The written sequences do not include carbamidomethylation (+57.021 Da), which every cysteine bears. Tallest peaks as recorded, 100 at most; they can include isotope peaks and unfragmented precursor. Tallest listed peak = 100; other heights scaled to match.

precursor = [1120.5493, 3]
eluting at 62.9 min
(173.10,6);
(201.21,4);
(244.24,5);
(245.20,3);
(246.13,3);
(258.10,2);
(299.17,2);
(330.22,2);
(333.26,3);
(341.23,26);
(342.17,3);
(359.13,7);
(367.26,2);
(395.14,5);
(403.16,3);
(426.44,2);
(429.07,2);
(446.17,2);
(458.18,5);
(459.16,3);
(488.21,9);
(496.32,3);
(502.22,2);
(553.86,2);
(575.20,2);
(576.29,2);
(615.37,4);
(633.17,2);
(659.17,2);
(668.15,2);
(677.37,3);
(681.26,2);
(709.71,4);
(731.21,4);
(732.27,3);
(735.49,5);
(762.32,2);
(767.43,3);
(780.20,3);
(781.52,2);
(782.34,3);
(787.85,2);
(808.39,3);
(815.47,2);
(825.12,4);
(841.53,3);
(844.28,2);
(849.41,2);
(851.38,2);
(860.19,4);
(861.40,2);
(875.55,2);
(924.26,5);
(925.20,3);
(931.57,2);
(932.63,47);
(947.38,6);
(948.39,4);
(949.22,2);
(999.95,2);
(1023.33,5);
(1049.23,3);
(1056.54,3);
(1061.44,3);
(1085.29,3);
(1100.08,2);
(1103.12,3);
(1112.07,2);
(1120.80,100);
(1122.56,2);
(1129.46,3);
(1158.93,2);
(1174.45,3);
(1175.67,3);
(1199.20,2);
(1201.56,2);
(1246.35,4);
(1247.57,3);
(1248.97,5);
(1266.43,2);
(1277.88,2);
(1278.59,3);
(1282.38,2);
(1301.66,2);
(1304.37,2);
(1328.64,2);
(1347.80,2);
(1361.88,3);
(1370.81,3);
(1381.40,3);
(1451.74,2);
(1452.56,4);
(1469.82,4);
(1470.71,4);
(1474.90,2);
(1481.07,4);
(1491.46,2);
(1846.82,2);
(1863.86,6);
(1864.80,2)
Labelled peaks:
m/z 488.21: y4+
m/z 575.20: y5+ +S
m/z 731.21: y7+ +GV
m/z 860.19: y8+ +E
m/z 947.38: y9+ +S
m/z 1246.35: y12+ +AN[Deamidated]L
m/z 1846.82: y18+
m/z 924.26: y18++
m/z 1056.54: y21++ +AHG
m/z 1199.20: y24++ +LDG
m/z 1248.97: y25++ +V
m/z 1451.74: y28++ +YDQ
m/z 201.21: b2+ +SL
m/z 330.22: b3+ +E
m/z 458.18: b4+ +Q
m/z 1174.45: b10-NH3+
m/z 173.10: a2+
m/z 948.39: y9+ iso1
Rank 1: SLEQYDQVLDGAHGASLTDLAN[Deamidated]LSEGVSLAER - 30%

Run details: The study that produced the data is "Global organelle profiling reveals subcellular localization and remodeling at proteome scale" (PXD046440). Species in the dataset: Homo sapiens and Human coronavirus OC43. The study maps the subcellular location of human proteins by immuno-capture of organelles and subcellular structures from HEK293 cells carrying CRISPR-introduced endogenous tags, followed by mass spectrometry. It also profiles how protein localization changes after infection with coronavirus OC43. A centrifugation-based nuclear/organelle/cytosol fractionation complements the immunoprecipitations. Recorded for this sample: strain: HEK293; material: cells. The digest was prepared with trypsin. Run on Orbitrap Fusion Lumos, fragmented with HCD. Low-resolution MS/MS; allow 0.5 m/z on fragment masses.